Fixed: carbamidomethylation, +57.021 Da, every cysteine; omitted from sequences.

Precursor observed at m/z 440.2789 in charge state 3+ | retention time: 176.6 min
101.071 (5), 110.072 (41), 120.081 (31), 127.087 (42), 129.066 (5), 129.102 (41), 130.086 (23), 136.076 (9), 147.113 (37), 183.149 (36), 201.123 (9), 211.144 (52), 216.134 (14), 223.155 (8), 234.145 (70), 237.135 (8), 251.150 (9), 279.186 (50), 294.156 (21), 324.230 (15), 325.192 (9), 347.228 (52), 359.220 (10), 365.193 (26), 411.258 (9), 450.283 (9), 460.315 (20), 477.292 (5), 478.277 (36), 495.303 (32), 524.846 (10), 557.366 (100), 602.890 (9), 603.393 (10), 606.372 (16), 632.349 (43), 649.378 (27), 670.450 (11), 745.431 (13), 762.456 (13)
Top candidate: (carb)-AGVHIKLPLLSK
How sure: confident, 98%
Modifications: carbamylation on the N-terminus
Monoisotopic mass: 1317.8133 Da
Matched intensity: 77%
Species: Homo sapiens
Observed mass: 1317.815 Da
Order taken from the database: G2-V3, H4-K6
Fragment annotation: y1 147.113, y2 234.145, y3 347.228, y4 460.315, y5 557.366, y5(2+) 279.186, y6 670.450, y9(2+) 524.846, y11(2+) 602.890, b6 649.378, b6(2+) 325.192, b7 762.456, y1-18 129.102, y1-17 130.086, y2-18 216.134, b6-17 632.349, b7-17 745.431, LP-28 internal 183.149, LS internal 201.123, LP internal 211.144, HI-28 internal 223.155, VH internal 237.135, HI internal 251.150, GVH internal 294.156, LPL internal 324.230, PLLS internal 411.258, imm(H) 110.072, y11(2+) isotope 603.393

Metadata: Source species: Homo sapiens. Recorded for this sample: strain: LoVo. Protein cleavage by trypsin. The technique used to fragment the peptides was HCD.